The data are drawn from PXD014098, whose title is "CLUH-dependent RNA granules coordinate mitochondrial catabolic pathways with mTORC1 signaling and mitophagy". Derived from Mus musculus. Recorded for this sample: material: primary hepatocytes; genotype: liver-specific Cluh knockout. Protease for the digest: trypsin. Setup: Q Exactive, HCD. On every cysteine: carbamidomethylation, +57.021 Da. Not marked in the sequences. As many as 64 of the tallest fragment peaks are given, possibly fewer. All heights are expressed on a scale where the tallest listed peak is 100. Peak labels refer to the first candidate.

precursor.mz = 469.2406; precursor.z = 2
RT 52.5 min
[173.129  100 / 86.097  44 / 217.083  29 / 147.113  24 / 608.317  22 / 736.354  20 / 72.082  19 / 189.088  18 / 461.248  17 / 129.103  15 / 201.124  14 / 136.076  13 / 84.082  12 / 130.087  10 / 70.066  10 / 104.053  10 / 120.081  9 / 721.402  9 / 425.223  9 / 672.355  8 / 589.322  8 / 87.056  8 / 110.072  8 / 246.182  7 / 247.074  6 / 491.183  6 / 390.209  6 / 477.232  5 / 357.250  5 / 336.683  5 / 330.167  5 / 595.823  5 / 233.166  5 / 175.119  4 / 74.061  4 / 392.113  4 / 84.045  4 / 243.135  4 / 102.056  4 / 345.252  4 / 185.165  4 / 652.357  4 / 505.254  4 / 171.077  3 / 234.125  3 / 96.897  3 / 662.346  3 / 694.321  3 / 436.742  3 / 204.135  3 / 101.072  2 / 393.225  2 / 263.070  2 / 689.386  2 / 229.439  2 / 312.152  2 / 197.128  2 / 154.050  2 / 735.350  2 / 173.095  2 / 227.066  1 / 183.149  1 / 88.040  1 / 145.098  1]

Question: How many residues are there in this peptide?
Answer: Its length is 8 residues.

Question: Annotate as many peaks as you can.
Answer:
84.045,immonium Q-17
86.097,immonium L/I
101.072,immonium Q
120.081,immonium F
175.119,y1
189.088,a2
217.083,b2
312.152,b3-18
330.167,b3
390.209,y3
461.248,y4
477.232,b4
608.317,y5
721.402,y6

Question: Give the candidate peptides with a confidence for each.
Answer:
  SQ(+0.98)LFAQSR	very high, 98%